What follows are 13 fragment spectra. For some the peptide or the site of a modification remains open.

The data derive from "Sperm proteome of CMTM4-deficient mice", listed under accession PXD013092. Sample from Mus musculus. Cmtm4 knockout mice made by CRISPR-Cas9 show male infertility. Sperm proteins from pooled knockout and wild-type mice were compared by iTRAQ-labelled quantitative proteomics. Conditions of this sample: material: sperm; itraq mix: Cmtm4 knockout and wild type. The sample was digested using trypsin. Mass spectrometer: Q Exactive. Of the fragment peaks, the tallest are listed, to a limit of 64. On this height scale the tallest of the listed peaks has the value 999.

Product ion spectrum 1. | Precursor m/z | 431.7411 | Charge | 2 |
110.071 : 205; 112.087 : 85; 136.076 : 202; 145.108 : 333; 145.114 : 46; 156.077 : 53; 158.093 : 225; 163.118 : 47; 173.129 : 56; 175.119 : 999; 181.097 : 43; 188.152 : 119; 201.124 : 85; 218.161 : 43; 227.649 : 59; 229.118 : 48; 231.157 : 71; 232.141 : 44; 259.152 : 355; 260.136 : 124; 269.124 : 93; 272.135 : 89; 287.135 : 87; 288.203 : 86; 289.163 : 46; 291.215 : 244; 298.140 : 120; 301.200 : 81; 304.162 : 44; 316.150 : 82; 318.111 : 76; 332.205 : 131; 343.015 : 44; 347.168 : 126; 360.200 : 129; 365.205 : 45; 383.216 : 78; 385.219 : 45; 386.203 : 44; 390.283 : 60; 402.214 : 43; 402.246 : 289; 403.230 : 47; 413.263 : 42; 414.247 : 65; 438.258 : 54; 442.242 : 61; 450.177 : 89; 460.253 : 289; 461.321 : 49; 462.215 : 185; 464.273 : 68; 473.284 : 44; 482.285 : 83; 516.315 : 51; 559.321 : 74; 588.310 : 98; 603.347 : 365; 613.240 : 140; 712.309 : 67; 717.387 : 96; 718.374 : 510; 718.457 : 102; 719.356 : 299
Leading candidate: not identified
Neutral mass: 861.468 Da

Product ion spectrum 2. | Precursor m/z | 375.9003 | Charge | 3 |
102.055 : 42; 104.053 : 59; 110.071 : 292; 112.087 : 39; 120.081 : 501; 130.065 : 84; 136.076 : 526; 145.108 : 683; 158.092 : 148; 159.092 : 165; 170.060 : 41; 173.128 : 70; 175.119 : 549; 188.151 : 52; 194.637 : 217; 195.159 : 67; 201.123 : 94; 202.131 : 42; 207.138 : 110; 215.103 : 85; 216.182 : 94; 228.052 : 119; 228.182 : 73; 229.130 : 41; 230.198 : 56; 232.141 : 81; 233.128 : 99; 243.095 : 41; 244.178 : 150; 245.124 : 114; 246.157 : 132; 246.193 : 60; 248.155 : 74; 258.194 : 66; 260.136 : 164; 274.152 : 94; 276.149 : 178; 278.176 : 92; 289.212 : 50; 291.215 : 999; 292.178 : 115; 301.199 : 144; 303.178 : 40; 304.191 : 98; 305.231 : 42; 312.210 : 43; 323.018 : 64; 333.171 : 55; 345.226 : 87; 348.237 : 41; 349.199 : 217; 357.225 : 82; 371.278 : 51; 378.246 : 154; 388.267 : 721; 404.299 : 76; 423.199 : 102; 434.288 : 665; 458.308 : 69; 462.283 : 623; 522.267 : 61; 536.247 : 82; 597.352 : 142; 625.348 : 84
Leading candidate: [+144.1021]-FGLYLPK[+144.1021], probability 75%
Neutral mass: 1124.679 Da
Fragment assignments: y1 at 291.215; y2 at 388.267; y2^2 at 194.637; b1 at 292.178; b2 at 349.199; b3 at 462.283; b4 at 625.348; a3 at 434.288; a4 at 597.352; imm F at 120.081; imm Y at 136.076; tag ion at 145.108

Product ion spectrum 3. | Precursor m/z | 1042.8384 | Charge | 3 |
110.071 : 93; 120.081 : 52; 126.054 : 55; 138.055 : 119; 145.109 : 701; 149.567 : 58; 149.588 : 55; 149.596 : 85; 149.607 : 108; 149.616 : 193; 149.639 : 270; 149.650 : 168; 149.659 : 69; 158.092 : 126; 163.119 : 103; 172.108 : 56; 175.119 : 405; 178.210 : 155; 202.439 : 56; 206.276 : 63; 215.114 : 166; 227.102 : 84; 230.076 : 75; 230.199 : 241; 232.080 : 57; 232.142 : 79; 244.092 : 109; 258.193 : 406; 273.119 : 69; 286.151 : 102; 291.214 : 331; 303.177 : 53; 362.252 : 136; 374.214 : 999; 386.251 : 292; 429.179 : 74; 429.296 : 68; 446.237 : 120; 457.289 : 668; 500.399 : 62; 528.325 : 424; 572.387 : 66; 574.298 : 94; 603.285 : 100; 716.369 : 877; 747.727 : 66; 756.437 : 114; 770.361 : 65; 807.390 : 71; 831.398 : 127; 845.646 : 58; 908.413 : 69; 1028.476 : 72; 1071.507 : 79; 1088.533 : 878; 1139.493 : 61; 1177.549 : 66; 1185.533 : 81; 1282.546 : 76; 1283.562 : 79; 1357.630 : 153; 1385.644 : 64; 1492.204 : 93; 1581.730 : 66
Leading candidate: none found
Neutral mass: 3125.493 Da

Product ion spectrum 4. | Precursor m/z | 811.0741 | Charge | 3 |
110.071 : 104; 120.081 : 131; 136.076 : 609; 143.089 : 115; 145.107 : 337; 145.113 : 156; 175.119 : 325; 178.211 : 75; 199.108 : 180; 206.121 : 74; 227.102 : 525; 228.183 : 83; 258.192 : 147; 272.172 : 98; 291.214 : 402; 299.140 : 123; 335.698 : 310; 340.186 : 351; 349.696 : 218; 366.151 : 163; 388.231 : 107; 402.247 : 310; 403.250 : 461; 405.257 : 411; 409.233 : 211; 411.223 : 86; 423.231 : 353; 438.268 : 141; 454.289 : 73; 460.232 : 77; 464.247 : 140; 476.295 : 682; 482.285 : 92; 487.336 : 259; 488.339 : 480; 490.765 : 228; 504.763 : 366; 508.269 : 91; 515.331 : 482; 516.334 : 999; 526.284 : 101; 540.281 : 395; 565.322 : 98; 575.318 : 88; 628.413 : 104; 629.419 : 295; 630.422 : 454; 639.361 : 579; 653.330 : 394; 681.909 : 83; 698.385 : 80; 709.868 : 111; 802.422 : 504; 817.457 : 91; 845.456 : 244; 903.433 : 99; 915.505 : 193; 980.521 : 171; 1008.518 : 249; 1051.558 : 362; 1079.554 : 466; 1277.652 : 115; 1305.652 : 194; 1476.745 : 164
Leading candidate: no confident match
Neutral mass: 2430.200 Da

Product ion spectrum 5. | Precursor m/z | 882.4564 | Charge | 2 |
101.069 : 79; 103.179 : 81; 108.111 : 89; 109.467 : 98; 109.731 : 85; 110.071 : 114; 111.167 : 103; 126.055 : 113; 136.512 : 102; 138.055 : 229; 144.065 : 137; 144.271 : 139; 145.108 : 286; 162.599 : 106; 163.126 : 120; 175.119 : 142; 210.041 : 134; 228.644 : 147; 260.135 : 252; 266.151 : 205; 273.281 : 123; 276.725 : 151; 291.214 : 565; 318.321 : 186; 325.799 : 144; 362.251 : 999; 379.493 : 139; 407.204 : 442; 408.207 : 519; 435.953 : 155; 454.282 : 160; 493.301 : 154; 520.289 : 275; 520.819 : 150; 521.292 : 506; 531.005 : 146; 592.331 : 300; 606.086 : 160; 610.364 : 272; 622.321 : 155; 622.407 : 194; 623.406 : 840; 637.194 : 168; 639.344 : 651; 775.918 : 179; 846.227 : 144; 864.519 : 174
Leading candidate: unassigned
Neutral mass: 1762.898 Da

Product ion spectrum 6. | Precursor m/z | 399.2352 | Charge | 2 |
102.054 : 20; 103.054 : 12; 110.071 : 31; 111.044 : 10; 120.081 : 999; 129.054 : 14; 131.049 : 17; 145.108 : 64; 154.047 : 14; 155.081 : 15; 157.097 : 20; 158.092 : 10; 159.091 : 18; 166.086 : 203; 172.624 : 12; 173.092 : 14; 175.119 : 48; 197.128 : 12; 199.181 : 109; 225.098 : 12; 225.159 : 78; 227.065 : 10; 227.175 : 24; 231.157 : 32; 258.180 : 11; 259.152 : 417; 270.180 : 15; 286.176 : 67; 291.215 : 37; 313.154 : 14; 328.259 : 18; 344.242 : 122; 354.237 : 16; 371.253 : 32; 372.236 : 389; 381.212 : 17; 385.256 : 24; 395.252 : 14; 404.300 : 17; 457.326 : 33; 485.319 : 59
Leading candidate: no peptide assigned
Neutral mass: 796.456 Da

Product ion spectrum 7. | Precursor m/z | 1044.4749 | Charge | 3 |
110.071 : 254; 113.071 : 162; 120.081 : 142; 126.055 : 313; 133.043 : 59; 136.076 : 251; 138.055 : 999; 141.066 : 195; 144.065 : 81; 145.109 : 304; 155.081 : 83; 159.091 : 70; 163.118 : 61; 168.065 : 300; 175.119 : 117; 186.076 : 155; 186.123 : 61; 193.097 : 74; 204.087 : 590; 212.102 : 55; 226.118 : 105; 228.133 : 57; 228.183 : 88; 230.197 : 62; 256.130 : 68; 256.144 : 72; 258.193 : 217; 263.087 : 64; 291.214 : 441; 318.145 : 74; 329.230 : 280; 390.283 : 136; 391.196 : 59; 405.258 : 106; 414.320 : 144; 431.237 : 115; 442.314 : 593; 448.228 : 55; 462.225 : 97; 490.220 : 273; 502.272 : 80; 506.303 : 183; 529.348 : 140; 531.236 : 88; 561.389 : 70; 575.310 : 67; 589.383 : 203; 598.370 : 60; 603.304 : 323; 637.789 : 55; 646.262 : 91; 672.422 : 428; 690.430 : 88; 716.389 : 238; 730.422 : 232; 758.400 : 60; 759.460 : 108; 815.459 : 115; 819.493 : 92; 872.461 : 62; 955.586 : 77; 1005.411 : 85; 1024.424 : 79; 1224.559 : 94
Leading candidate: unknown
Neutral mass: 3130.403 Da

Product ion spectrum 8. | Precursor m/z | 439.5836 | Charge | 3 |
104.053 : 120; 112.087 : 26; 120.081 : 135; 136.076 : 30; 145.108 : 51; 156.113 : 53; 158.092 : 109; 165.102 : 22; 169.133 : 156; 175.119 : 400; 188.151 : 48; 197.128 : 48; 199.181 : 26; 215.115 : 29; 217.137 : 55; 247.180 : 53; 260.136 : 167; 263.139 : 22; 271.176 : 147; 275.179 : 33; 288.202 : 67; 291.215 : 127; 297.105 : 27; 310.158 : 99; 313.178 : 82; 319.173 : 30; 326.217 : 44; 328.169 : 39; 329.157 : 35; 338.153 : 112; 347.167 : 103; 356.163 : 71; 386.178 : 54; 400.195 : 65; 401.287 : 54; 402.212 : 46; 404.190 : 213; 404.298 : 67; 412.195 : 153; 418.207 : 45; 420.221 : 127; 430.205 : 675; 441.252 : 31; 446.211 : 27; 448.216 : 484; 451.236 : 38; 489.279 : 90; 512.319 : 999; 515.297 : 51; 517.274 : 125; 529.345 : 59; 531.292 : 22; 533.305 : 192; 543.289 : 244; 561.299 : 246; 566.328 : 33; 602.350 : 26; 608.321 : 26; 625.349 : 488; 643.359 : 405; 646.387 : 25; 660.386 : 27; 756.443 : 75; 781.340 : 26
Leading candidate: unidentified
Neutral mass: 1315.729 Da

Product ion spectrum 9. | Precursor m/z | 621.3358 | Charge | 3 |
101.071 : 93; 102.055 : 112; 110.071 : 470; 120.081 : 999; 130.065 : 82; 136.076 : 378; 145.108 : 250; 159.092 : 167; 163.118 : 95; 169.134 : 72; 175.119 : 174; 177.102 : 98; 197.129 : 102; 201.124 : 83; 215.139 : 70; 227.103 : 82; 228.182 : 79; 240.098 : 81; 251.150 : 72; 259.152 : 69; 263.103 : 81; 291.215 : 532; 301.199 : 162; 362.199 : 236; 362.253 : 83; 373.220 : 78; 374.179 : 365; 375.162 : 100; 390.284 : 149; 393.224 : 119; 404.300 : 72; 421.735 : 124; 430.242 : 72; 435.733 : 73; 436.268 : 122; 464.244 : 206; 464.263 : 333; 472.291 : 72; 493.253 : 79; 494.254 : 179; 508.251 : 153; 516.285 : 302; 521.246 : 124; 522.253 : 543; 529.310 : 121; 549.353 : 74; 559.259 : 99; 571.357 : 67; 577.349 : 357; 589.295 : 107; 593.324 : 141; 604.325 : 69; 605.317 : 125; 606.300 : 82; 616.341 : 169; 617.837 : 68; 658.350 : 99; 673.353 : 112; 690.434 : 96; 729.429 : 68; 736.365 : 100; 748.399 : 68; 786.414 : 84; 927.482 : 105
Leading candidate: no reliable match
Neutral mass: 1860.986 Da

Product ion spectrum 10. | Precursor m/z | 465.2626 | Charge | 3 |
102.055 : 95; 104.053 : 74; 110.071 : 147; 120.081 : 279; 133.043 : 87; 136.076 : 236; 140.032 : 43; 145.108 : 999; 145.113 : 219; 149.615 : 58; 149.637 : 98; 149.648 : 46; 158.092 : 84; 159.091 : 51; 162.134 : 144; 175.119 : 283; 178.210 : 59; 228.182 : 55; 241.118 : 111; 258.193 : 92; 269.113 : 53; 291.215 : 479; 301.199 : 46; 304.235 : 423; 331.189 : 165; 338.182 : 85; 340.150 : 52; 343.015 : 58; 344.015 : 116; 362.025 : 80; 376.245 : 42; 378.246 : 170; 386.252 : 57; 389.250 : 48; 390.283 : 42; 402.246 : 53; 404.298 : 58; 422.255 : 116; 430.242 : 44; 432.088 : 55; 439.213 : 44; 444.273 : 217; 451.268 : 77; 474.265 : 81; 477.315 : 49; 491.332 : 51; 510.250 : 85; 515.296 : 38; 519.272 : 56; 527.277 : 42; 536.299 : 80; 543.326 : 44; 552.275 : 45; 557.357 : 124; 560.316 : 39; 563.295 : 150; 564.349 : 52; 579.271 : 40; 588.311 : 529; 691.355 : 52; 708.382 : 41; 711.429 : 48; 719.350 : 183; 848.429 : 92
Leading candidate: [+144.1021]-WIIATENMK[+144.1021], probability 85%
Modifications: an iTRAQ 4-plex tag on the N-terminus and an iTRAQ 4-plex tag on K9 | Calculated mass: 1392.7679 Da | Error: -1.4 ppm | Cleavages seen: 6 of 8 | Organism: Mus musculus | Neutral mass: 1392.766 Da
Fragment assignments: y1 at 291.215; y2 at 422.255; y3 at 536.299; b1 at 331.189; b2 at 444.273; b3 at 557.357; y3-NH3 at 519.272; b5-H2O at 711.429; imm E at 102.055; imm M at 104.053; imm W at 159.091; tag ion at 145.108

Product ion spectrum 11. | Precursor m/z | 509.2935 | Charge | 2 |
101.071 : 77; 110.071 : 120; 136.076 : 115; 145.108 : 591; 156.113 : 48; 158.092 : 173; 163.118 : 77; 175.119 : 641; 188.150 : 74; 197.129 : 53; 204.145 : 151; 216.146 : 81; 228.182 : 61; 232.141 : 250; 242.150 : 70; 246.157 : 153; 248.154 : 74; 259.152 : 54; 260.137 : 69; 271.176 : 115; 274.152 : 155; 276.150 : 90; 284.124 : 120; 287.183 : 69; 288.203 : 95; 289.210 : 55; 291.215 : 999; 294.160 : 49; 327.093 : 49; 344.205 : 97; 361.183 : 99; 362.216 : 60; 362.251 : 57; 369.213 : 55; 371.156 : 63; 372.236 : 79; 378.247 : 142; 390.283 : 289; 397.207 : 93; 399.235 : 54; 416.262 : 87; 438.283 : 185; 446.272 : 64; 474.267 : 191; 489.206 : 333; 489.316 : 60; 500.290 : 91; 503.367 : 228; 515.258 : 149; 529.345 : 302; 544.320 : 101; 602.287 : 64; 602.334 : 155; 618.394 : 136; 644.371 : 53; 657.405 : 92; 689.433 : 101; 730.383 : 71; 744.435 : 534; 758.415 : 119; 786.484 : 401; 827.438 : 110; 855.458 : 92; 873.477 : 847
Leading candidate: [+144.1021]-ESLQQLR, probability 90%
Modifications: an iTRAQ 4-plex tag on the N-terminus | Calculated mass: 1016.5736 Da | Error: -1.2 ppm | Cleavages seen: 6 of 6 | Organism: Mus musculus | Neutral mass: 1016.572 Da
Fragment assignments: y1 at 175.119; y2 at 288.203; y3 at 416.262; y4 at 544.320; y5 at 657.405; y6 at 744.435; b1 at 274.152; b2 at 361.183; b3 at 474.267; b5 at 730.383; y1-NH3 at 158.092; y2-NH3 at 271.176; y3-NH3 at 399.235; a1 at 246.157; a3 at 446.272; precursor-H2O^2 at 500.290; imm Q at 101.071; tag ion at 145.108

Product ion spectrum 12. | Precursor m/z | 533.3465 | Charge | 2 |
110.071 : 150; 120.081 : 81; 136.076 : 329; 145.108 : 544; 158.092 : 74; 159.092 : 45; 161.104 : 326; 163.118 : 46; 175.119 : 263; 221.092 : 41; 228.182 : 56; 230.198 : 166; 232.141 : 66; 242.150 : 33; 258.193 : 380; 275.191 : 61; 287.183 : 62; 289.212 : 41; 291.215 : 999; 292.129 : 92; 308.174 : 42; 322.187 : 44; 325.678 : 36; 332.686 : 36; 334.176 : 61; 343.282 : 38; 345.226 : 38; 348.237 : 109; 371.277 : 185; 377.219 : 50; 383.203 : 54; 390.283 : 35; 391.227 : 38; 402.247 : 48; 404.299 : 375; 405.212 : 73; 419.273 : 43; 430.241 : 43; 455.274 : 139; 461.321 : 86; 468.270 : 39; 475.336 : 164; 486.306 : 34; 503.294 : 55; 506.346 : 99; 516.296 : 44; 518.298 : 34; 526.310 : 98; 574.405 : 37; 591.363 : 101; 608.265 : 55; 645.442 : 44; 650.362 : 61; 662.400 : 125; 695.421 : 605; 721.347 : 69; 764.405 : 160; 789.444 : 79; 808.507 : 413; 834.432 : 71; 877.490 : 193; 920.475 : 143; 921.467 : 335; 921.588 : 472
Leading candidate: [+144.1021]-LLYGAIK[+144.1021], probability 60%
Neutral mass: 1064.678 Da
Fragment assignments: y1 at 291.215; y2 at 404.299; y3 at 475.336; y5 at 695.421; y6 at 808.507; b1 at 258.193; b2 at 371.277; b4 at 591.363; b5 at 662.400; a1 at 230.198; a2 at 343.282; a3 at 506.346; YG internal at 221.092; GAI internal at 242.150; YGA internal at 292.129; LYG internal at 334.176; LYGA internal at 405.212; imm Y at 136.076; tag ion at 145.108

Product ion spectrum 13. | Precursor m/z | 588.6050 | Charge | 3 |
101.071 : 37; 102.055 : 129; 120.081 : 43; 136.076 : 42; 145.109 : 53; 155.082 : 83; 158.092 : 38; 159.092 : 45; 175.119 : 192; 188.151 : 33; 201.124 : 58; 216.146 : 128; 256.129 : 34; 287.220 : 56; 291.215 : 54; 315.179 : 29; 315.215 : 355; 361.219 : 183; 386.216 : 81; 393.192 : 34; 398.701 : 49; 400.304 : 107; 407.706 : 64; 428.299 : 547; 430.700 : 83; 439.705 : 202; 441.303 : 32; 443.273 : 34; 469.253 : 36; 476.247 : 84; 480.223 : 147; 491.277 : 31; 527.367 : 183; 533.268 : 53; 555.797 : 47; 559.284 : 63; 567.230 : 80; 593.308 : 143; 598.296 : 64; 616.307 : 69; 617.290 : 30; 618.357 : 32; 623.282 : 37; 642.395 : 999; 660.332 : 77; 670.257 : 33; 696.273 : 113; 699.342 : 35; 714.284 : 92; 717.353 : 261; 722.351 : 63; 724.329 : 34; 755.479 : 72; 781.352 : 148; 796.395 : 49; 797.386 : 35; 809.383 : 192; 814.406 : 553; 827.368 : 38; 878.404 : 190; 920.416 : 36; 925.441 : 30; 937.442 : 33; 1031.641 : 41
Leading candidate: no confident match
Neutral mass: 1762.793 Da